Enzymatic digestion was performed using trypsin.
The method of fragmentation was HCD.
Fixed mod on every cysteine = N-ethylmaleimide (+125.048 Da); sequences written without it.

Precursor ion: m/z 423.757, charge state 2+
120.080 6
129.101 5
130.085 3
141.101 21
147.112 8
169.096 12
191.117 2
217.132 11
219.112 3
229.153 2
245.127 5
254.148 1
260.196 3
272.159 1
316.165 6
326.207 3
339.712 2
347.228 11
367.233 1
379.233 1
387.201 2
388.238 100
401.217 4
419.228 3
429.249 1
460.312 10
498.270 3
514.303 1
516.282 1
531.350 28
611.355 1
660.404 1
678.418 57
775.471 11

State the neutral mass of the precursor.
Multiplying (m/z − 1.00728) by 2 gives a neutral mass of 845.499 Da.

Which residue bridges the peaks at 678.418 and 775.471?
A difference of 97.053 is observed; it matches proline (P), residue mass 97.053.

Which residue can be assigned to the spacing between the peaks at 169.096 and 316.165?
A difference of 147.069 is observed; it matches phenylalanine (F), residue mass 147.068.

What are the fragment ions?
{"147.112": "y1", "260.196": "y2", "347.228": "y3", "460.312": "y4", "531.350": "y5", "678.418": "y6", "339.712": "y6 2+", "775.471": "y7", "388.238": "y7 2+", "169.096": "b2", "316.165": "b3", "387.201": "b4", "129.101": "y1-H2O", "130.085": "y1-NH3", "660.404": "y6-H2O", "379.233": "y7-H2O 2+", "141.101": "a2", "191.117": "int(FA-CO)", "217.132": "int(PF-CO)", "219.112": "int(FA)", "245.127": "int(PF)", "254.148": "int(AIS-H2O)", "272.159": "int(AIS)", "419.228": "int(FAIS)", "429.249": "int(PFAI)", "516.282": "int(PFAIS)", "120.080": "imm. F"}

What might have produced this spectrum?
APFAISLK, probability 99%

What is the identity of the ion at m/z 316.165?
m/z 316.165 is b3: the first 3 residues (APF), charge 1+.

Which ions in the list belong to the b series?
b2, b3 and b4.

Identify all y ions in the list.
y1, y2, y3, y4, y5, y6 and y7.

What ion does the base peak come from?
m/z: 388.238 | Ion: y7 2+ | Description: the last 7 residues (PFAISLK), charge 2+